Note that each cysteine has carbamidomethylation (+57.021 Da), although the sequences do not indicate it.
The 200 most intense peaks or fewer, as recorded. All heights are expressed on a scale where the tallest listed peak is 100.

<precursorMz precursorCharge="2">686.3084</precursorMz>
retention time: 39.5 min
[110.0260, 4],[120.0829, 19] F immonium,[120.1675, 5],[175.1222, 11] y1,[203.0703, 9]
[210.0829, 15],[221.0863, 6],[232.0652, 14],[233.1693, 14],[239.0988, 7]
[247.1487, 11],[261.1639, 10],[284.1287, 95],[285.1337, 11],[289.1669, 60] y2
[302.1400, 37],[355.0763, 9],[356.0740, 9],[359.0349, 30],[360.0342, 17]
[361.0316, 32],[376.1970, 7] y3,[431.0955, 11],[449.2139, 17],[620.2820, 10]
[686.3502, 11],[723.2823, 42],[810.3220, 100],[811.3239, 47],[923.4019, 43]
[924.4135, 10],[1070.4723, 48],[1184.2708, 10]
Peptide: [Acetyl]-DQYLSEFASNR (fairly high)
Modified residues: acetylation on the N-terminus; Calculated mass: 1370.6103 Da; Matched intensity: 12%; Bond coverage: 3 of 10; Residues the ladder does not order: D1-A8

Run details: Organism of origin: Homo sapiens. Fragmentation method: HCD.